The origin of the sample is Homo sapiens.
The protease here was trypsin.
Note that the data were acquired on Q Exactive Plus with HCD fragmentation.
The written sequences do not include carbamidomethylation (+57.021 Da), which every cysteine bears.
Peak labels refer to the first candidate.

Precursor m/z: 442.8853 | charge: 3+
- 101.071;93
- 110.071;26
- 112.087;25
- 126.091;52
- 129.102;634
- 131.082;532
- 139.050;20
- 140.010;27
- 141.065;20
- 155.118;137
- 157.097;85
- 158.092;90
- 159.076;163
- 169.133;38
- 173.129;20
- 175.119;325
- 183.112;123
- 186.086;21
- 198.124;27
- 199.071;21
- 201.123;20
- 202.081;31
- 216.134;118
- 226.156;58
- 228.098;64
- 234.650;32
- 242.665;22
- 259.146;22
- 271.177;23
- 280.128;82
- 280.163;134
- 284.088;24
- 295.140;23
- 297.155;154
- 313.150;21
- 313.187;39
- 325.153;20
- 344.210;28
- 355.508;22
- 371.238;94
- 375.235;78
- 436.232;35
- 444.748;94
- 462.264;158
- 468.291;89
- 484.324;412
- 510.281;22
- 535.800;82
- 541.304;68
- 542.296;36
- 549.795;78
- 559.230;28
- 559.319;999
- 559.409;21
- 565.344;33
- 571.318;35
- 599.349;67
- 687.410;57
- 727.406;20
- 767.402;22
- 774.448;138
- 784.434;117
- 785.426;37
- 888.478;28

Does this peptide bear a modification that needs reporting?
Yes. Modification entry: phosphorylation on S3.

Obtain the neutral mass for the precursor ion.
1325.634 Da, obtained as 3 × (m/z − 1.00728).

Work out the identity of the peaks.
112.087 = imm(R-NH3) | 131.082 = a2 | 141.065 = b2-H2O | 158.092 = y1-NH3 | 159.076 = b2 | 173.129 = int. SL-CO | 175.119 = y1 | 183.112 = int. SL-H2O | 198.124 = int. SK-H2O | 201.123 = int. SL | 202.081 = int. NS | 216.134 = int. SK | 226.156 = int. KP | 228.098 = b3-H3PO4 | 271.177 = y2-NH3 | 280.163 = y5^2+ | 313.187 = int. SKP | 344.210 = y6^2+ | 375.235 = y3 | 436.232 = y8-NH3^2+ | 444.748 = y8^2+ | 462.264 = y4 | 535.800 = y10-H3PO4^2+ | 541.304 = y5-H2O | 542.296 = y5-NH3 | 559.319 = y5 | 571.318 = y11-H3PO4^2+ | 687.410 = y6 | 767.402 = b8-H3PO4 | 774.448 = y7 | 888.478 = y8

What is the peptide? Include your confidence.
- SAS(+79.97)LNSKPSSLR (99%)

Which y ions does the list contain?
y1, y3, y4, y5, y6, y7 and y8.

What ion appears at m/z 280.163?
Assignment for m/z 280.163: y5^2+, i.e. the last 5 residues (PSSLR), charge 2+.